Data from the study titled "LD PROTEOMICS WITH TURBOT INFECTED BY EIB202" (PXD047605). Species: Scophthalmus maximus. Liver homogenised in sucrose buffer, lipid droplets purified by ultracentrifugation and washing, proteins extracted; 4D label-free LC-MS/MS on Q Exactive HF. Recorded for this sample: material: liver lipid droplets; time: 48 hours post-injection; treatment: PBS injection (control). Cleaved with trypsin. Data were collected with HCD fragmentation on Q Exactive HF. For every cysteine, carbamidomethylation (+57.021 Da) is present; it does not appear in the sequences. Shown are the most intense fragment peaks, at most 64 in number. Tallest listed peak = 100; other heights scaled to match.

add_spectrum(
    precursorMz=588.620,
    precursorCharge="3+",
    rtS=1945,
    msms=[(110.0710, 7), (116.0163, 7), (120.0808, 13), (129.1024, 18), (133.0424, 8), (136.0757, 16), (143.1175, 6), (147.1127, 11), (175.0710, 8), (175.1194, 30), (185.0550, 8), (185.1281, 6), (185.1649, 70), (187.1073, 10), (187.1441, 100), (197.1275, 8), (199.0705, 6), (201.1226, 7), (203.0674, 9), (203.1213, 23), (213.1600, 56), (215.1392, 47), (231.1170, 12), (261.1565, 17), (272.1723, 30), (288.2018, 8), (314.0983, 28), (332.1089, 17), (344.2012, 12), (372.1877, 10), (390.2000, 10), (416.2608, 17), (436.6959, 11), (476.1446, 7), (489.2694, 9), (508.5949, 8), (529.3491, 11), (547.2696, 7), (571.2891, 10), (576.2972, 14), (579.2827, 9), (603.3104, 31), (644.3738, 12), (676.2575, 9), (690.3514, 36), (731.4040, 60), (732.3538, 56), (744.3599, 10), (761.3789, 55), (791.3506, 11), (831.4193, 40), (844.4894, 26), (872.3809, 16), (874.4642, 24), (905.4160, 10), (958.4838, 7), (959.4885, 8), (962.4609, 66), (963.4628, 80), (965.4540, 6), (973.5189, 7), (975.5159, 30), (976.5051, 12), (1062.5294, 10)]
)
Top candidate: TIADECVTLANSVENK
Est. probability: 99%
Elemental formula: C72H122N20O29S; Backbone bonds with an ion: 10 of 15; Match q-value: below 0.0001; Precursor neutral mass: 1762.838 Da; Stretches of unproven order: T1-I2, A3-V7
Assigned peaks: 129.10 (y1-H2O), 133.04 (immonium C(cam)), 147.11 (y1), 187.14 (a2), 197.13 (b2-H2O), 215.14 (b2), 261.16 (y2), 372.19 (y3-H2O), 390.20 (y3), 476.14 (int. ADEC), 489.27 (y4), 576.30 (y5), 690.35 (y6), 744.36 (y7-NH3), 761.38 (y7), 872.38 (b8-H2O), 874.46 (y8), 958.48 (y9-NH3), 959.49 (y9-NH3 isotope), 975.52 (y9)
Another precursor seems to contribute: LVMVEGELER/2 at m/z 587.81, with 175.12 (y1), 213.16 (b2), 344.20 (b3), 603.31 (y5), 732.35 (y6), 831.42 (y7), 962.46 (y8)